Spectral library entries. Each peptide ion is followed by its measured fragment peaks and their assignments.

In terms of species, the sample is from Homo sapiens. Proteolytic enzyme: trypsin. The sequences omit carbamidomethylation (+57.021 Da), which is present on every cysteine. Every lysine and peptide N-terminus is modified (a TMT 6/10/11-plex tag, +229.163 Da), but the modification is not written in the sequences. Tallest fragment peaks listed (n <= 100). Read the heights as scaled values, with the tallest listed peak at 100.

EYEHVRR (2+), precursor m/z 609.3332
```text
101.594 | 7;
108.917 | 7;
110.072 | 39 = imm(H);
112.087 | 10 = imm(R-NH3);
175.119 | 100 = y1;
207.002 | 7;
215.072 | 7;
230.170 | 36 = tag ion;
331.218 | 9 = y2;
359.216 | 12 = b1;
522.275 | 8 = b2;
549.330 | 28;
573.348 | 8;
592.333 | 32;
623.329 | 10 = a3;
651.322 | 46 = b3;
788.370 | 16 = b4;
887.450 | 12 = b5;
951.446 | 8
```
Assignment confidence: high, 99%

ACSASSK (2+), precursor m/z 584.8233
```text
137.274 | 3;
139.035 | 3;
139.557 | 3;
168.365 | 3;
173.150 | 5;
175.118 | 3;
186.153 | 4;
188.160 | 6;
229.168 | 3;
230.170 | 100 = tag ion;
261.681 | 3;
273.211 | 19 = a1;
301.207 | 24 = b1;
376.275 | 18 = y1;
433.241 | 3 = a2;
461.238 | 15 = b2;
463.307 | 13 = y2;
520.274 | 5 = a3;
548.271 | 6 = b3;
550.340 | 15 = y3;
619.305 | 13 = b4;
621.375 | 6 = y4;
706.337 | 7 = b5;
708.406 | 14 = y5;
781.789 | 4;
793.380 | 8 = b6;
811.379 | 5;
860.604 | 3;
868.441 | 24 = y6;
939.477 | 12;
995.514 | 4;
1010.518 | 24
```
Assignment confidence: high, 99%

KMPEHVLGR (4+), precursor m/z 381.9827
```text
100.051 | 3;
104.053 | 3 = imm(M);
110.072 | 100 = imm(H);
112.087 | 4 = imm(R-NH3);
113.071 | 1;
115.087 | 4;
116.071 | 6;
157.108 | 1 = y1-H2O;
158.092 | 13 = y1-NH3;
164.118 | 2;
171.113 | 2 = int. LG;
172.108 | 4;
175.119 | 23 = y1;
185.165 | 5 = int. VL-CO;
198.087 | 1;
209.140 | 5 = int. HV-CO;
213.160 | 2 = int. VL;
215.114 | 16 = y2-NH3;
230.170 | 13 = tag ion;
232.140 | 14 = y2;
237.135 | 3 = int. HV;
247.198 | 1;
248.181 | 6;
267.110 | 1 = int. EH;
310.187 | 2;
328.198 | 7 = y3-NH3;
386.271 | 1;
394.268 | 1;
427.267 | 1 = y4-NH3;
429.301 | 3;
444.293 | 21 = y4;
559.434 | 7 = a1;
560.345 | 2;
581.351 | 6 = y5;
587.428 | 18 = b1;
630.469 | 4;
689.442 | 41;
710.401 | 1 = y6;
718.469 | 17 = b2;
758.443 | 3;
786.439 | 1;
787.433 | 3;
807.448 | 1 = y7;
815.527 | 2 = b3;
916.568 | 34 = a4;
944.564 | 24 = b4;
1053.628 | 5 = a5;
1081.622 | 3 = b5
```
Assignment confidence: high, 99%